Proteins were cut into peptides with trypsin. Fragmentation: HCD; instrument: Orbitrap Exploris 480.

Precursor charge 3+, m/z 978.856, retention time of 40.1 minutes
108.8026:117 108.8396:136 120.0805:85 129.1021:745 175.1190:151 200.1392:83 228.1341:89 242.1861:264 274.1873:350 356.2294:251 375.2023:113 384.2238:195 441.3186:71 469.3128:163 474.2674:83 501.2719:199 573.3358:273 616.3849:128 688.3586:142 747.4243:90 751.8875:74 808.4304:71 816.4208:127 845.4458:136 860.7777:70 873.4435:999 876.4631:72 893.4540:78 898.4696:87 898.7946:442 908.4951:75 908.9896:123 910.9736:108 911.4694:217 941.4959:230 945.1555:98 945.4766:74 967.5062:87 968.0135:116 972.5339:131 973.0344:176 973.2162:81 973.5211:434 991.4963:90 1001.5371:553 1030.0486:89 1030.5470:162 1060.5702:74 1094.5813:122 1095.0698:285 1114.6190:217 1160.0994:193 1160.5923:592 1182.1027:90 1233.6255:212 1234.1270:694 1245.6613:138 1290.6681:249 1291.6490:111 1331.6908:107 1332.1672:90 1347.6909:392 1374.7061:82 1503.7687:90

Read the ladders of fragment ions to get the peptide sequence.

With m/z 978.856 and charge 3+, the precursor has a neutral mass of 2933.546 Da.

y series | from C-terminus | start H2O + H+ (19.018):
y1 175.1190: +156.1012 = R
y2 274.1873: +99.0683 = V
y4 474.2674: +200.0801 = a gap consistent with A + E, or C + P
y5 573.3358: +99.0684 = V
y6 688.3586: +115.0228 = D
y7 816.4208: +128.0622 = Q
y8 873.4435: +57.0227 = G
y9 1001.5371: +128.0936 = K
y10 1114.6190: +113.0819 = L/I
y11 1245.6613: +131.0423 = M
y12 1374.7061: +129.0448 = E
Subtract the last y ion from the whole peptide (MH+): 1559.85 = a stretch that the mass alone does not identify

b series read N-terminus first; origin at a proton (1.007):
b2 242.1861: +241.1788 = a gap consistent with K + L/I
b3 356.2294: +114.0433 = N
b4 469.3128: +113.0834 = L/I
b5 616.3849: +147.0721 = F
b6 747.4243: +131.0394 = M
b7 876.4631: +129.0388 = E
b8 991.4963: +115.0332 = D

The complement of y 1374.7061 lies 569.36 from b 991.4963: a stretch that the mass alone does not identify

The steps fix [241.1788 Da]NLFMED[569.36 Da]EMLKGQDV[200.0801 Da]VR, where a mass stands for residues that they leave open. Leu and Ile weigh the same, so both are written L.

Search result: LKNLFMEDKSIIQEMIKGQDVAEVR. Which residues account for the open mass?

- LK: calculated 241.179, observed 241.1788
- KSIIQ: calculated 569.354, observed 569.36
- AE: calculated 200.080, observed 200.0801
Calculated mass 2933.535 Da; observed 2933.546 Da.

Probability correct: 0.99
Peak labels: 873.4435 (y8+) | 1001.5371 (y9+) | 274.1873 (y2+) | 573.3358 (y5+) | 242.1861 (b2+) | 356.2294 (b3+) | 911.4694 (b15++ iso1) | 1114.6190 (y10+) | 1233.6255 (y21++) | 501.2719 (y9++) | 1160.0994 (y20++) | 973.0344 (y17++ iso1) | 469.3128 (b4+) | 1030.5470 (y18++ iso1) | 175.1190 (y1+) | 688.3586 (y6+) | 1245.6613 (y11+) | 845.4458 (b14++) | 972.5339 (y17++) | 616.3849 (b5+) | 816.4208 (y7+) | 908.9896 (y16++ iso1) | 1094.5813 (y19++) | 968.0135 (b16++ iso1) | 375.2023 (NLF internal) | 910.9736 (b15++) | 747.4243 (b6+) | 991.4963 (b8+) | 228.1341 (NL internal) | 1030.0486 (y18++) | 967.5062 (b16++) | 120.0805 (immonium F) | 200.1392 (NL-CO internal) | 474.2674 (y4+) | 1374.7061 (y12+) | 908.4951 (y16++) | 751.8875 (y13++) | 876.4631 (b7+) | 441.3186 (a4+) | 808.4304 (y14++)